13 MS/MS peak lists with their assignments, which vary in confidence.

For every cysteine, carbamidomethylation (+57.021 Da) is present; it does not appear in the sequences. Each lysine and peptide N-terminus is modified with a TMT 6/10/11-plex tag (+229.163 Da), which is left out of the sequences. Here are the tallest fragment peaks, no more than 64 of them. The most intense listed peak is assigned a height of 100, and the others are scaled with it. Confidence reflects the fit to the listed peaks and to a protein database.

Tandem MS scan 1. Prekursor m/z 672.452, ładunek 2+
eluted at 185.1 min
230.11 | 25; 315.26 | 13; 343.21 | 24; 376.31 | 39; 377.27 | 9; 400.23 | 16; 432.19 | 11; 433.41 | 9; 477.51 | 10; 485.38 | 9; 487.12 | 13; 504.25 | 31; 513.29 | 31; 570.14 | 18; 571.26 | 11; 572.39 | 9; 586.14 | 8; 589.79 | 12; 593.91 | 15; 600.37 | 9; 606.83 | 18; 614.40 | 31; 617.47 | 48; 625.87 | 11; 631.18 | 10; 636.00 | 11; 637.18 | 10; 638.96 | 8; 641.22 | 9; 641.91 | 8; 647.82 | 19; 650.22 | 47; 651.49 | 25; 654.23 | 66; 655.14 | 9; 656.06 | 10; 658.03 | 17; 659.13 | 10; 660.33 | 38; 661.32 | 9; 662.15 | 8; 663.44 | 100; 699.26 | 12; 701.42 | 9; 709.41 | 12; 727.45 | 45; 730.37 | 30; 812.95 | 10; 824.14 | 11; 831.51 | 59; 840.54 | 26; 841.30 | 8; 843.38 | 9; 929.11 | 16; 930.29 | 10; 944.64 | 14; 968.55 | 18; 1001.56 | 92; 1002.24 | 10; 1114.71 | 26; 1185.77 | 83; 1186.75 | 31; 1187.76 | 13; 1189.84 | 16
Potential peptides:
1. LGLTLLQK - 0.99
Peak assignments: 315.26 [a1]; 343.21 [b1]; 376.31 [y1]; 377.27 [y1 iso1]; 400.23 [b2]; 485.38 [a3]; 504.25 [y2]; 513.29 [b3]; 600.37 [y3-NH3]; 614.40 [b4]; 617.47 [y3]; 663.44 [precursor-H2O²⁺]; 709.41 [b5-H2O]; 727.45 [b5]; 730.37 [y4]; 831.51 [y5]; 840.54 [b6]; 944.64 [y6]; 968.55 [b7]; 1001.56 [y7]

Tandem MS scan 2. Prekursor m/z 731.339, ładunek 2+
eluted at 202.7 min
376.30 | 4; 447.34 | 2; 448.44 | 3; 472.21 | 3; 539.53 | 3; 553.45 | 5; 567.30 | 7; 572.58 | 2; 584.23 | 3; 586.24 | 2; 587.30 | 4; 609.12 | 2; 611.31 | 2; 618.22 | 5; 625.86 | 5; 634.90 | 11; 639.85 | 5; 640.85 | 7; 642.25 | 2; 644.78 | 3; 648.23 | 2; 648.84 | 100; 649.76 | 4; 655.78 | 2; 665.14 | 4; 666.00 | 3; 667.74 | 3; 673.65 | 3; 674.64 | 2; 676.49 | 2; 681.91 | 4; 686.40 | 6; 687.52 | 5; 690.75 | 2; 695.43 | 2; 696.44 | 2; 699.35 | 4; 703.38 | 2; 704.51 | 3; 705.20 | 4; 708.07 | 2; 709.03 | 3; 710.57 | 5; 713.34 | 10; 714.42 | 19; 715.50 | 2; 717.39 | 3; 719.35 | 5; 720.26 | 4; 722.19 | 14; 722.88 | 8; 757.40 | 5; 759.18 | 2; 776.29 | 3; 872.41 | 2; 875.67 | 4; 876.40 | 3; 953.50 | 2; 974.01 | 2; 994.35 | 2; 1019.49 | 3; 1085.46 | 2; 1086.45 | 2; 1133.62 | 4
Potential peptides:
1. LEDVADM[Oxidation]NYF - 0.90
Peak assignments: 472.21 [b2]; 587.30 [b3]; 686.40 [b4]; 705.20 [y5]; 722.19 [precursor-H2O²⁺]; 757.40 [b5]; 776.29 [y6]; 872.41 [b6]; 1019.49 [b7]; 1133.62 [b8]

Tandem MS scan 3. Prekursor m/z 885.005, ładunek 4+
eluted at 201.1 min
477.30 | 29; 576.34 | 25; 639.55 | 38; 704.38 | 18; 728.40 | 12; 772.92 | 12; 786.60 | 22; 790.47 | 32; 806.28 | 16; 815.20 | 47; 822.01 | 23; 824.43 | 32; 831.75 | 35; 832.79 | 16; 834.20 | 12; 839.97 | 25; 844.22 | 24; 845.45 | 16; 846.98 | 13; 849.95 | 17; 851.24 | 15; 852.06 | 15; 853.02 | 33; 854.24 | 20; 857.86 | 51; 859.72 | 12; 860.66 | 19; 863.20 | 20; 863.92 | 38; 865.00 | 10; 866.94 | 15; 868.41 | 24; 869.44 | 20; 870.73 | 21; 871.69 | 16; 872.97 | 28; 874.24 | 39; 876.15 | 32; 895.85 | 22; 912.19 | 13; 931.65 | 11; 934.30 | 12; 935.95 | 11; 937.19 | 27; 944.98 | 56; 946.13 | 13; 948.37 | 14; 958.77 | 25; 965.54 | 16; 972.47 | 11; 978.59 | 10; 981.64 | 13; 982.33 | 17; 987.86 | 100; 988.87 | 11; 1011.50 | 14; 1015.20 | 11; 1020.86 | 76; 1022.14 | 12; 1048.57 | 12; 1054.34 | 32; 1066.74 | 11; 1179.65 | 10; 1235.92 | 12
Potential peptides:
1. FVHDNYVIRRTAVDSGIALLTNFQVTK via the M+1 peak - 0.75
2. FVHDN[Deamidated]YVIRRTAVDSGIALLTNFQVTK - 0.10
3. something else - 0.15
Peak assignments, assuming the first: 477.30 [y2]; 576.34 [y3]; 639.55 [b14³⁺]; 704.38 [y4]; 728.40 [b4]; 824.43 [b20³⁺ or b5-H2O]; 857.86 [b21³⁺]; 868.41 [y14²⁺]; 958.77 [b14²⁺]; 965.54 [y6]; 987.86 [b24³⁺]; 1020.86 [b25³⁺ or y25³⁺]; 1054.34 [b26³⁺ or y26³⁺]; 1066.74 [y7]; 1179.65 [y8]; 1235.92 [b20²⁺]

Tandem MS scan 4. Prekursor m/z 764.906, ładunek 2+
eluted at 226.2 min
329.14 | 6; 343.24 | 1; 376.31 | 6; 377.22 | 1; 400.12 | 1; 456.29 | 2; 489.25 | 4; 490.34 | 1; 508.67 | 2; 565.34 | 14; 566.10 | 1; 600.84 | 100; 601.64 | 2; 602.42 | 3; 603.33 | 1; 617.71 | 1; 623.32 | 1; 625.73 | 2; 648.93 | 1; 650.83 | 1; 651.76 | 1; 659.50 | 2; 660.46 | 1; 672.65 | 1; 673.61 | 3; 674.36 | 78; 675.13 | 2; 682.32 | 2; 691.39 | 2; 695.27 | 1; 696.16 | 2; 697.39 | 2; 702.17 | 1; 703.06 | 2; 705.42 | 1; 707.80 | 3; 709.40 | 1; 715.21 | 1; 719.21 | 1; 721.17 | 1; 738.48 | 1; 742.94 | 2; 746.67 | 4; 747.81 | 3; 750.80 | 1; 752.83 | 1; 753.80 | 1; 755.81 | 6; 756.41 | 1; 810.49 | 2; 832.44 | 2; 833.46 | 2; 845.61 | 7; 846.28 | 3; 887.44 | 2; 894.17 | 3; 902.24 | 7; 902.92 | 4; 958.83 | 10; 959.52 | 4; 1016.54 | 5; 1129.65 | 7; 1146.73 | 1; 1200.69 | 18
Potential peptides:
1. LITNSEEIAFY - 0.90
Peak assignments: 329.14 [y2]; 1016.54 [b7]; 1129.65 [b8]; 1200.69 [b9]

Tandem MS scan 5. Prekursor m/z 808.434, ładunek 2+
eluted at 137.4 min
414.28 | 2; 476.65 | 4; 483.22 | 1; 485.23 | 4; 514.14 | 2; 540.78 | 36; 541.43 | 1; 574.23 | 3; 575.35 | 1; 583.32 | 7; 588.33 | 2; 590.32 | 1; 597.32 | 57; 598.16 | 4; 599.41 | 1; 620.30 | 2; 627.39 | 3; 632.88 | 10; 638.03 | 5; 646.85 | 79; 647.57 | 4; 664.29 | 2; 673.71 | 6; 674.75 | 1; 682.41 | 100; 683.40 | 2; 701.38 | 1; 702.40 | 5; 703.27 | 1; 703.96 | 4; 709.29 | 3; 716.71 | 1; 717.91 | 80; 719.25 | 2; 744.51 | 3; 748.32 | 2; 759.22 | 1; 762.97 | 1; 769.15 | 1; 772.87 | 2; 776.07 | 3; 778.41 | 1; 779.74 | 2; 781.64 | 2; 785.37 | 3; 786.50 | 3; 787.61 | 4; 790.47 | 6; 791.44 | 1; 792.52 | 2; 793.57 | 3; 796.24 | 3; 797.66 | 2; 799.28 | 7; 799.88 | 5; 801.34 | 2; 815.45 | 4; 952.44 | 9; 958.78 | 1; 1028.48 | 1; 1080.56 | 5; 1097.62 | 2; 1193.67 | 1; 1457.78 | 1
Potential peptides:
1. TNEQIHQLVAAY - 0.99
Peak assignments: 540.78 [b7²⁺]; 574.23 [b3]; 575.35 [b3 iso1]; 597.32 [b8²⁺]; 646.85 [b9²⁺]; 682.41 [b10²⁺]; 702.40 [b4]; 703.27 [b4 iso1]; 717.91 [b11²⁺]; 787.61 [a5]; 801.34 [y7]; 815.45 [b5]; 952.44 [b6]; 1080.56 [b7]

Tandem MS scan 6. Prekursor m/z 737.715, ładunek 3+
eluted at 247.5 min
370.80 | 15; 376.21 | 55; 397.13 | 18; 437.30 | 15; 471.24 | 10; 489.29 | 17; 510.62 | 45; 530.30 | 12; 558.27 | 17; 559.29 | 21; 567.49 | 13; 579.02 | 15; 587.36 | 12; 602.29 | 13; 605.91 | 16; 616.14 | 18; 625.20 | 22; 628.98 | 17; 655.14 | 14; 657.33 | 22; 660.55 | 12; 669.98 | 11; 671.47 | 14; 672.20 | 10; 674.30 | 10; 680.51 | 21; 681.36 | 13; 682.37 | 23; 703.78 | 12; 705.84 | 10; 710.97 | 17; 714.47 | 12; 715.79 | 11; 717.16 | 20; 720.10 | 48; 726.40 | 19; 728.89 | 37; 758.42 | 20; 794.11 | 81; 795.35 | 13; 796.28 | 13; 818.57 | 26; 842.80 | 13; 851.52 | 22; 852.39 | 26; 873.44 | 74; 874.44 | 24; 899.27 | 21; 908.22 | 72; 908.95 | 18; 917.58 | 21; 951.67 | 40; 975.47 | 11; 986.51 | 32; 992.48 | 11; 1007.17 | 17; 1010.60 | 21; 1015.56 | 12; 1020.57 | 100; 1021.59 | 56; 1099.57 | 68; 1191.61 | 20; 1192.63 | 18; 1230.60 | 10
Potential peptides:
1. LQTSVDFPLENLDLSQY - 0.99
Peak assignments: 397.13 [y3]; 471.24 [b2]; 559.29 [b8²⁺]; 616.14 [b9²⁺]; 625.20 [y5]; 671.47 [b10-H2O²⁺]; 680.51 [b10²⁺]; 758.42 [b5]; 794.11 [b12²⁺]; 851.52 [b13²⁺]; 852.39 [y7]; 873.44 [b6]; 874.44 [b6 iso1]; 908.22 [b14²⁺]; 951.67 [b15²⁺]; 1015.56 [b16²⁺]; 1020.57 [b7]; 1021.59 [b7 iso1]; 1099.57 [b8-H2O]; 1191.61 [y10]; 1192.63 [y10 iso1]; 1230.60 [b9]

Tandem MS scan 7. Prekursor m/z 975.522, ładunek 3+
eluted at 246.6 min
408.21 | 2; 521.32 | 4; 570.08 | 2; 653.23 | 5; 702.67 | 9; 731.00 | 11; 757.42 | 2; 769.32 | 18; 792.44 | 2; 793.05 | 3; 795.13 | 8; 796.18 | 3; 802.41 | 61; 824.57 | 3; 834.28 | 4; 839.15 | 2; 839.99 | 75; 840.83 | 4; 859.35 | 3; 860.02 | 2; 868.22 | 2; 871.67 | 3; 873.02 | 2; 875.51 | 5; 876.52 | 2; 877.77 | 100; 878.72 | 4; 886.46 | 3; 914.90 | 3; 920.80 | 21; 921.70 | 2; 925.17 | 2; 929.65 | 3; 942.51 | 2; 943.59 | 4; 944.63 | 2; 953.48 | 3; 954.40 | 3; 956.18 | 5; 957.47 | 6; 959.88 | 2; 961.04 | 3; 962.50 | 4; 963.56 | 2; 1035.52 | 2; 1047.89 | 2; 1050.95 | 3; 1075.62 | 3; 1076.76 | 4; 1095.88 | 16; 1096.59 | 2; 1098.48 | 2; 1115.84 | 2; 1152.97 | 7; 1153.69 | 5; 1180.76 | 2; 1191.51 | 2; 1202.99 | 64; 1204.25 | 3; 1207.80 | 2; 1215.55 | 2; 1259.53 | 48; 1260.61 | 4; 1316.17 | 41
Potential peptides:
1. VVVAESFDDIVNAEDKDVLIEF - 0.80
2. something else - 0.20
Peak assignments: 408.21 [y3]; 521.32 [y4]; 702.67 [b11²⁺]; 795.13 [b13²⁺]; 943.59 [b7-H2O]; 944.63 [b7-H2O iso1]; 1075.62 [y7-NH3]; 1076.76 [b8]; 1095.88 [b16²⁺]; 1191.51 [b9]; 1202.99 [b18²⁺]; 1259.53 [b19²⁺]; 1316.17 [b20²⁺]

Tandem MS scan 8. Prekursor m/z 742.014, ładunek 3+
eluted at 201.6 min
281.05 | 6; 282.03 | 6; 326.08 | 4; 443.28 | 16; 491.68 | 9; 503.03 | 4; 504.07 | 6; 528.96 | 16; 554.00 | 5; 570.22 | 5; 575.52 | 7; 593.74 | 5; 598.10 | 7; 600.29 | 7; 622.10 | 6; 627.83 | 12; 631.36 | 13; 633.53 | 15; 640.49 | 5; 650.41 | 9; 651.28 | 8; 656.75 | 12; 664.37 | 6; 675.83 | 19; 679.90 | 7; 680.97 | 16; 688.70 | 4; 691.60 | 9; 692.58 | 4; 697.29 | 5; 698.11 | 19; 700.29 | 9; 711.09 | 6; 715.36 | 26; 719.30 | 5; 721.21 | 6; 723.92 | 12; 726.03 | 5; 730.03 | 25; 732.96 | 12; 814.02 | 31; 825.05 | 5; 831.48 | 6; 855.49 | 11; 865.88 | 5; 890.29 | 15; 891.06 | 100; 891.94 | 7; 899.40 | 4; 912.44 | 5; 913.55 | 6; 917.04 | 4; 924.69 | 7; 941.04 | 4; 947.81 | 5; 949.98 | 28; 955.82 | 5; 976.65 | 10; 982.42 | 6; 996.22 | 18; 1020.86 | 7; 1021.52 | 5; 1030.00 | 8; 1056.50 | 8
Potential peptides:
1. NNEQPGLCGLSNLGNTCF - 0.90
Peak assignments: 326.08 [y2]; 598.10 [y5]; 600.29 [b9²⁺]; 656.75 [b10²⁺]; 691.60 [b11-H2O²⁺]; 700.29 [b11²⁺]; 715.36 [b4]; 814.02 [b13²⁺]; 912.44 [y8]; 949.98 [b16²⁺]; 982.42 [b7]; 1030.00 [b17²⁺]

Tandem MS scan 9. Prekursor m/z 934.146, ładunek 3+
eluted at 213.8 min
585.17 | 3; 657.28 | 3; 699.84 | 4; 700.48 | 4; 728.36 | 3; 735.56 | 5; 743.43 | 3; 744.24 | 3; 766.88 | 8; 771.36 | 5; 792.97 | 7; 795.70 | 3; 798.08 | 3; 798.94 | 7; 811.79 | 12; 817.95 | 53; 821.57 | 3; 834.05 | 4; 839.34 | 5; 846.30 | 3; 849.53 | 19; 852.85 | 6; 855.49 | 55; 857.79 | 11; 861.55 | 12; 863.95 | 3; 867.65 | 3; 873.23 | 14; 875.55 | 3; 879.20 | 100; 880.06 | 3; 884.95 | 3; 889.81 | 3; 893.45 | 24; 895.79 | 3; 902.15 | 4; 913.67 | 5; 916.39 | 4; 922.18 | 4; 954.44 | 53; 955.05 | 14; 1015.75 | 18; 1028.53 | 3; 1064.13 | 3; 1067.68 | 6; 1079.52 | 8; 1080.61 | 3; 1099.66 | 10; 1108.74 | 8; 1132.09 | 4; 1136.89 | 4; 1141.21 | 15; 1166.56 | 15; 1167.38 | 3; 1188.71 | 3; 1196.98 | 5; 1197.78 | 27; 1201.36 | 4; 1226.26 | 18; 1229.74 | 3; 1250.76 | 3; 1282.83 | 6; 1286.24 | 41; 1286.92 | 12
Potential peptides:
1. TGSSSATEESPGTEKPEFLGLAF - 0.90
Peak assignments: 766.88 [b14-H2O²⁺]; 817.95 [y13²⁺]; 821.57 [b7]; 861.55 [y14²⁺]; 893.45 [y8]; 954.44 [b15²⁺]; 1079.52 [b9]; 1080.61 [b9 iso1]; 1141.21 [b18²⁺]; 1166.56 [b10]; 1167.38 [b10 iso1]; 1197.78 [b19²⁺]; 1226.26 [b20²⁺]; 1250.76 [y9]; 1282.83 [b21²⁺]

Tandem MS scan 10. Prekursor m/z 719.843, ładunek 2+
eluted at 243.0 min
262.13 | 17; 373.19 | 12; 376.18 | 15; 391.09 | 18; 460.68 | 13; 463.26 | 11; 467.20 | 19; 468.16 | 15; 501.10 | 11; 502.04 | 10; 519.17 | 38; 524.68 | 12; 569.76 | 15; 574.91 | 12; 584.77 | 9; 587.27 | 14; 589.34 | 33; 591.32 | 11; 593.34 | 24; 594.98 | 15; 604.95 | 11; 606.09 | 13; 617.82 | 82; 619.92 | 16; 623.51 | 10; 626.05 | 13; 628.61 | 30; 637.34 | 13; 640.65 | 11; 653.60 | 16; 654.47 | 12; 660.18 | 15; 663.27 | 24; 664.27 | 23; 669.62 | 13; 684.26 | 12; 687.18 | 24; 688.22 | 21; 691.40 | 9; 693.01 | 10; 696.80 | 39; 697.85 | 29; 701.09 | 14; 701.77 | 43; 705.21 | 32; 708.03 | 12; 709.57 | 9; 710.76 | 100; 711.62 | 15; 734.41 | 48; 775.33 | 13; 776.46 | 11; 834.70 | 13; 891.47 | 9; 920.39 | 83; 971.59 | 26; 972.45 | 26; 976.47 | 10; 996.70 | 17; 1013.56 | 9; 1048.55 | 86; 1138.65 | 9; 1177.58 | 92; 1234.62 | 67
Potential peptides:
1. ELDFWQEGW - 0.99
Peak assignments: 262.13 [y2]; 373.19 [y3-H2O]; 391.09 [y3]; 519.17 [y4]; 587.27 [b3]; 705.21 [y5]; 710.76 [precursor-H2O²⁺]; 734.41 [b4]; 920.39 [b5]; 1048.55 [b6]; 1177.58 [b7]; 1234.62 [b8]

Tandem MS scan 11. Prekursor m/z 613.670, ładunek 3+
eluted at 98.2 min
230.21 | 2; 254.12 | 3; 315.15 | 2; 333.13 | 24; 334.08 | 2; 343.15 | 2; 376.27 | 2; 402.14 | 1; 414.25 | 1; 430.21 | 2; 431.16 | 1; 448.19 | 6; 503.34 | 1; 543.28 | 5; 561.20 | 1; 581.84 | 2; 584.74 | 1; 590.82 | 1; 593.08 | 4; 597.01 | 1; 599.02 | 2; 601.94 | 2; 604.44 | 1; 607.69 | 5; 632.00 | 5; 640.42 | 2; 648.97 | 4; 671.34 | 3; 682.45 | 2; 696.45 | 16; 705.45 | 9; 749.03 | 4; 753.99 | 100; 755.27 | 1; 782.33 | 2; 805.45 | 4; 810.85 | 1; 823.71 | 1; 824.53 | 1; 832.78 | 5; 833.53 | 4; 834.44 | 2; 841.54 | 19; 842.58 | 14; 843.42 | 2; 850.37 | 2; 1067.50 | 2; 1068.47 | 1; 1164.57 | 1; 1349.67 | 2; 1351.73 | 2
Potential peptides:
1. LAEQYAKEN[Deamidated]GTR - 0.99
Peak assignments: 333.13 [y3]; 343.15 [b1]; 414.25 [b2]; 448.19 [y4]; 543.28 [b3]; 607.69 [precursor-H2O³⁺]; 632.00 [b7²⁺]; 648.97 [y9²⁺]; 671.34 [b4]; 696.45 [b8²⁺]; 749.03 [y11²⁺]; 753.99 [b9²⁺]; 832.78 [b11²⁺]

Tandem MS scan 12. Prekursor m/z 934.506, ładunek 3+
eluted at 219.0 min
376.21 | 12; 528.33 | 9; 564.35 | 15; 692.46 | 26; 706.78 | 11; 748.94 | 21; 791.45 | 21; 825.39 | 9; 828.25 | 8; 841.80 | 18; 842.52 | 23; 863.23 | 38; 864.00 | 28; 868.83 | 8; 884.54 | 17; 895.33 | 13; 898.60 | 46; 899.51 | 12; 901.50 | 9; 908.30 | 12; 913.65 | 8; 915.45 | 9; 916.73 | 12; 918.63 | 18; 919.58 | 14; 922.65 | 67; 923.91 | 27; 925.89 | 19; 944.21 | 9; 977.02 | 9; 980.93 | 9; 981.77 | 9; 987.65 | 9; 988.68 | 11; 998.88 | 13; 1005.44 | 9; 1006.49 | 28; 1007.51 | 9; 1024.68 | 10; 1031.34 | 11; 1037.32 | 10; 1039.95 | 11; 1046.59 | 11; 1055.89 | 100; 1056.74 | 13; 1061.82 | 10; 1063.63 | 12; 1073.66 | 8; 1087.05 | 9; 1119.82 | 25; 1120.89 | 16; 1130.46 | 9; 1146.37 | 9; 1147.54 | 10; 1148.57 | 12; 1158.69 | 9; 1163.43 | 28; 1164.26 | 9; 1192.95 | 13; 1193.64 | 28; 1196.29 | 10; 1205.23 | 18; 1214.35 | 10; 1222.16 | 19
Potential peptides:
1. TASGPQLNAQLEGWLSQVQSTK - 0.90
Peak assignments: 376.21 [y1]; 528.33 [b4-H2O]; 564.35 [y3]; 692.46 [y4]; 748.94 [b13²⁺]; 791.45 [y5]; 884.54 [b7]; 898.60 [b15²⁺]; 1006.49 [y7 or b17²⁺]; 1055.89 [b18²⁺]; 1119.82 [y8 or b19²⁺]; 1163.43 [b20²⁺]

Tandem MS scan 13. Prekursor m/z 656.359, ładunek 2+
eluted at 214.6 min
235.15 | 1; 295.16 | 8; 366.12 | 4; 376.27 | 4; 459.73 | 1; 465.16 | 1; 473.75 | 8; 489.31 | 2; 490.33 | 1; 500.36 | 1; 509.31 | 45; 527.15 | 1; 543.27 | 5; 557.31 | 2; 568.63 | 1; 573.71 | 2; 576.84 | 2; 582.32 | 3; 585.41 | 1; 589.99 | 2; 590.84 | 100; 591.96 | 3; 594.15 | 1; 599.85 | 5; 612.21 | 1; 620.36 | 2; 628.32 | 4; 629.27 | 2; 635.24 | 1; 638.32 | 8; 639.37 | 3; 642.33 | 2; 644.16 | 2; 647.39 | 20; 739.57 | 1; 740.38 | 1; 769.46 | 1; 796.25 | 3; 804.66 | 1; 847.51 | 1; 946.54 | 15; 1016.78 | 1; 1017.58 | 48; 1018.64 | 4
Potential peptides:
1. FINENVAYL - 0.99
Peak assignments: 295.16 [y2]; 366.12 [y3]; 647.39 [precursor-H2O²⁺]; 946.54 [b6]; 1017.58 [b7]; 1018.64 [b7 iso1]

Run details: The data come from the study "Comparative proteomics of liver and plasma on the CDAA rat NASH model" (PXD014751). The sample was obtained from Rattus norvegicus. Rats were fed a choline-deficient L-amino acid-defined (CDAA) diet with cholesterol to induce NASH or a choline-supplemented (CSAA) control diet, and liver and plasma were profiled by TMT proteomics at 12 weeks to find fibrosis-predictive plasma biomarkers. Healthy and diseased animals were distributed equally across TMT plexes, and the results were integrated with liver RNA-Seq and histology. Sample conditions: strain: Han Wistar (RjHan:WI); time: 12 weeks on diet; diet: CDAA and CSAA animals mixed in one TMT plex. Proteolytic enzyme: trypsin. Run on Orbitrap Fusion Lumos, fragmented with CID. Fragments were measured at unit resolution, so match them within 0.5 m/z.